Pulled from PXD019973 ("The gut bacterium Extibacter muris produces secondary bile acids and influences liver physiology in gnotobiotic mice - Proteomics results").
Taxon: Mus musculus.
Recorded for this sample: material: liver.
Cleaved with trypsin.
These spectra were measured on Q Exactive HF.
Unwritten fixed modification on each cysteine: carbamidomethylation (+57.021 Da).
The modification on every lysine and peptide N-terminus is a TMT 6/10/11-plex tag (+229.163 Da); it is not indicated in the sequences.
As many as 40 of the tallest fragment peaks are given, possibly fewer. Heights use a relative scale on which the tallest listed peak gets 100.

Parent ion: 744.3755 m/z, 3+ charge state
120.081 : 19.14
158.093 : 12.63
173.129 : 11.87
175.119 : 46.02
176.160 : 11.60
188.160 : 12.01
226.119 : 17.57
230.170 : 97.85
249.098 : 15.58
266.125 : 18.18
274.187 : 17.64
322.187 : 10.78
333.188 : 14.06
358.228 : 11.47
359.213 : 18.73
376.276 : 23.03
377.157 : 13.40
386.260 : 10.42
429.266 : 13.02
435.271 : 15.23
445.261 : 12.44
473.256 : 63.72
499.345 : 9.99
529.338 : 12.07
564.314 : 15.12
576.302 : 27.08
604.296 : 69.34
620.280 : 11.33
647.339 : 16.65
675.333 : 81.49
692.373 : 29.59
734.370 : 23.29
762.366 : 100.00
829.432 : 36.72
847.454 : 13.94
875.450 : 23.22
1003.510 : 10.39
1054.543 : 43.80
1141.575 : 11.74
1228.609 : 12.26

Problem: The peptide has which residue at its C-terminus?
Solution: It is arginine (R).

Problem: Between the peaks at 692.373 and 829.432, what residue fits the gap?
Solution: Spacing 137.059 -> histidine (H), residue mass 137.059.

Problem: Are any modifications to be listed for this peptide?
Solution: The answer is no.

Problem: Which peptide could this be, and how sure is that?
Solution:
  ENMASLQSSPQHQELFR [99%]

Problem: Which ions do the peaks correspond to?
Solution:
120.081	immonium F
158.093	y1-NH3
175.119	y1
226.119	int. PQ
230.170	whole tag
266.125	int. QH
322.187	y2
359.213	b1
435.271	y3
445.261	a2
473.256	b2
564.314	y4
576.302	a3
604.296	b3
620.280	int. PQHQE
647.339	a4
675.333	b4
692.373	y5
734.370	a5
762.366	b5
829.432	y6
847.454	a6
875.450	b6
1003.510	b7
1054.543	y8
1141.575	y9
1228.609	y10